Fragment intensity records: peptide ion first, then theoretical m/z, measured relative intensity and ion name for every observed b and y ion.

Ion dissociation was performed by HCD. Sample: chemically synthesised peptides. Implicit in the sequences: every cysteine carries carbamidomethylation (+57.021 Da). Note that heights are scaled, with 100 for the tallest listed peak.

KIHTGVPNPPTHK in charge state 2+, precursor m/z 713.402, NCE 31
147.113	8	y1
242.186	3	b2
284.172	16	y2
379.245	27	b3
445.248	4	y8(2+)
480.293	10	b4
482.272	8	y4
579.325	77	y5
592.812	100	y11(2+)
636.383	43	b6
640.349	22	b12(2+)
649.354	30	y12(2+)
693.368	5	y6
790.421	93	y7
847.478	27	b8
889.489	5	y8
944.531	4	b9
946.510	43	y9
1047.558	52	y10
1142.632	8	b11
1184.617	18	y11
1279.691	4	b12

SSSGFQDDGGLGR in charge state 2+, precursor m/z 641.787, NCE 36
175.071	17	b2
175.119	16	y1
232.140	18	y2
319.125	5	b4
345.224	7	y3
402.246	9	y4
409.194	1	y8(2+)
459.267	95	y5
466.193	2	b5
574.294	62	y6
689.321	100	y7
817.380	84	y8
964.448	30	y9
1021.470	42	y10
1108.502	23	y11

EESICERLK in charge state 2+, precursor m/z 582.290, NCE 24
147.113	15	y1
259.092	28	b2
260.197	6	y2
346.124	17	b3
353.189	4	y5(2+)
409.731	7	y6(2+)
416.298	17	y3
453.247	100	y7(2+)
459.209	4	b4
517.769	41	y8(2+)
545.341	18	y4
705.371	72	y5
748.282	3	b6
818.455	18	y6
904.383	4	b7
905.487	53	y7
1017.467	14	b8

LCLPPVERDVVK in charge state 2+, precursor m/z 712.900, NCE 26
147.113	11	y1
246.181	7	y2
274.122	60	b2
345.250	5	y3
387.206	24	b3
471.274	3	y8(2+)
484.259	1	b4
519.801	100	y9(2+)
576.343	30	y10(2+)
590.313	4	b10(2+)
616.378	4	y5
639.847	4	b11(2+)
656.358	12	y11(2+)
745.420	3	y6
941.541	20	y8
1038.594	96	y9
1080.551	6	b9
1151.678	16	y10
1179.619	7	b10
1278.688	11	b11

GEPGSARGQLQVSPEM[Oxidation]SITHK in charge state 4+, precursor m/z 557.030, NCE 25
147.113	4	y1
187.071	26	b2
284.172	2	y2
293.171	1	y5(2+)
341.146	1	b4
366.689	3	y6(2+)
385.219	4	y3
479.737	21	y8(2+)
523.253	10	y9(2+)
572.787	4	y10(2+)
585.336	5	y5
599.981	2	y16(3+)
628.991	3	y17(3+)
636.816	1	y11(2+)
647.999	12	y18(3+)
680.349	100	y19(3+)
693.358	2	y12(2+)
723.364	2	y20(3+)
732.371	4	y6
785.898	1	y14(2+)
861.413	1	y7
958.466	13	y8
1045.498	5	y9
1144.567	2	y10

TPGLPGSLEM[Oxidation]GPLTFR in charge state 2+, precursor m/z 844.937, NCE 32
175.119	8	y1
199.108	20	b2
256.129	83	b3
322.187	6	y2
369.213	38	b4
423.235	5	y3
523.287	1	b6
536.319	1	y4
612.308	1	y11(2+)
633.372	6	y5
660.834	93	y12(2+)
690.393	13	y6
717.376	6	y13(2+)
723.404	1	b8
794.414	9	y15(2+)
837.429	8	y7
852.446	1	b9
966.471	9	y8
999.482	1	b10
1079.555	6	y9
1166.587	5	y10
1223.609	10	y11
1320.662	100	y12
1490.767	6	y14

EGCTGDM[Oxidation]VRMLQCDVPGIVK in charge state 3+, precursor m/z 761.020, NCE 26
147.113	9	y1
246.181	10	y2
347.102	16	b3
508.266	5	y9(2+)
513.340	45	y5
564.808	3	y10(2+)
612.408	16	y6
708.379	30	y12(2+)
757.913	21	y13(2+)
831.430	19	y14(2+)
887.466	46	y8
888.944	28	y15(2+)
917.455	100	y16(2+)
967.978	72	y17(2+)
1015.524	28	y9
1047.994	6	y18(2+)
1076.505	4	y19(2+)